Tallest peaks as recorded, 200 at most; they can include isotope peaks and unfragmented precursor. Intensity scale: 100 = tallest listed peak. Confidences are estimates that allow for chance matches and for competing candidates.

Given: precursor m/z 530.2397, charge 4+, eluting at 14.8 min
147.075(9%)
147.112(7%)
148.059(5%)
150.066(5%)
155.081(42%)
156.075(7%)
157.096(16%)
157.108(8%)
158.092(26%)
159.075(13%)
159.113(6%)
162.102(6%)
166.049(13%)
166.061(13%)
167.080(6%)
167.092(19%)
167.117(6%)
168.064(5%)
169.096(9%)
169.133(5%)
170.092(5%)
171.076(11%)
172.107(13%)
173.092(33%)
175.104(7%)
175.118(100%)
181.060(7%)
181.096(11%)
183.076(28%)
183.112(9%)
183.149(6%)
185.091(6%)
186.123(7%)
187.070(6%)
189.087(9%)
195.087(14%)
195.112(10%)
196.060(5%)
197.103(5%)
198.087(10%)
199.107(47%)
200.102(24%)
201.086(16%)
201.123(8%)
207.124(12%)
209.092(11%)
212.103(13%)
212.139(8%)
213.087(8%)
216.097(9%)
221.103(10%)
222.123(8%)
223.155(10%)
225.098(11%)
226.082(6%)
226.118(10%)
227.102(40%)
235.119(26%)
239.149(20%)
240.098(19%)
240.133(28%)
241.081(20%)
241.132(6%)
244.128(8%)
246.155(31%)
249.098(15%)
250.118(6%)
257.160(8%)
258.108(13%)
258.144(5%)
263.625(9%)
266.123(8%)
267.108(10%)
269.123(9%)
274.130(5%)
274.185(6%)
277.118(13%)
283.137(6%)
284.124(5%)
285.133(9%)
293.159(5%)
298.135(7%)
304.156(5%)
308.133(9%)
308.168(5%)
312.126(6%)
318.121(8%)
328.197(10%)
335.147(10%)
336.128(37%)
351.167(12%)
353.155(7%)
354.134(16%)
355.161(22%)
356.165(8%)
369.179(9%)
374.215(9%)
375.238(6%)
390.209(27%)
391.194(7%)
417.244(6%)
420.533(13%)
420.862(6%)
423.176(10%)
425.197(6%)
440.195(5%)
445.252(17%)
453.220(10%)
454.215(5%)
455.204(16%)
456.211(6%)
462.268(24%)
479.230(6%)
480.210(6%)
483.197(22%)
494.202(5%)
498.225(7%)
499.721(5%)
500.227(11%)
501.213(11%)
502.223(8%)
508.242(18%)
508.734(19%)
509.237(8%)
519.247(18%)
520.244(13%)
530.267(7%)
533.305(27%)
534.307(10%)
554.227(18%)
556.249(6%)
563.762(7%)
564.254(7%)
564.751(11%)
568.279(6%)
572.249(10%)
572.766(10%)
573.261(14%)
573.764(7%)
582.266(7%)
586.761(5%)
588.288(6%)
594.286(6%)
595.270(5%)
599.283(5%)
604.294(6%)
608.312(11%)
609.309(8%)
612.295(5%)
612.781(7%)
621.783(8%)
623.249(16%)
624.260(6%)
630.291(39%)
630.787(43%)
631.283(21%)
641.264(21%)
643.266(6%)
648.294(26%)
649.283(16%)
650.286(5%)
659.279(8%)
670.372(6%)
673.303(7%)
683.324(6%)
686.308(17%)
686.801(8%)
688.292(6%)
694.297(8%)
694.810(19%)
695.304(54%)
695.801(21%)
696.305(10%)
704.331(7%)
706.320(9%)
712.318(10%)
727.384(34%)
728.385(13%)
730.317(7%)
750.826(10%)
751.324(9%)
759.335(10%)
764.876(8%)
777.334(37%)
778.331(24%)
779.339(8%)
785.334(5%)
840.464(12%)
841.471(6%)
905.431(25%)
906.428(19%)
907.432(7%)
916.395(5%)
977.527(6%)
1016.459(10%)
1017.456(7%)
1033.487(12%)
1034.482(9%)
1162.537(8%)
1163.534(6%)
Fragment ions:
y1 175.118
y3 390.209
y4 519.247
y5 648.294
y6 777.334
y7 905.431
y7++ 453.220
y8 1033.487
y9 1162.537
y10++ 630.291
y10+++ 420.533
y11++ 694.810
b4 501.213
b5 572.249
b6 659.279
b7 730.317
y1-H2O 157.108
y1-NH3 158.092
y4-NH3 502.223
y6-H2O 759.335
y8-NH3 1016.459
y8-H2O++ 508.242
y8-NH3++ 508.734
y9-H2O++ 572.766
y9-NH3++ 573.261
y10-NH3++ 621.783
y11-NH3++ 686.308
b3-H2O 336.128
b4-H2O 483.197
b5-H2O 554.227
b6-H2O 641.264
a2 189.087
a6 631.283
internal PEQ 355.161
internal PEQKE 612.295
internal PEQ 13C 356.165
y8-NH3++ 13C 509.237
y9-NH3++ 13C 573.764
y10++ 13C 630.787
y6 13C 778.331
y6 13C2 779.339
y7 13C 906.428
y7 13C2 907.432
y8-NH3 13C 1017.456
y8 13C 1034.482
y9 13C 1163.534
Interpretation: Q[Deamidated]SHFASAEPEQKEEESQR
Est. probability: 0.95
Lower-ranked matches: n/a
Modified residues: deamidation on Q1
Formula: C87H132N26O36
Calculated mass: 2116.9298 Da
Error: -0.0 ppm
Explained intensity: 33%
Order taken from the database: Q1-F4, S16-Q17

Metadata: The enzyme used for digestion was trypsin. MS2 fragmentation method: HCD.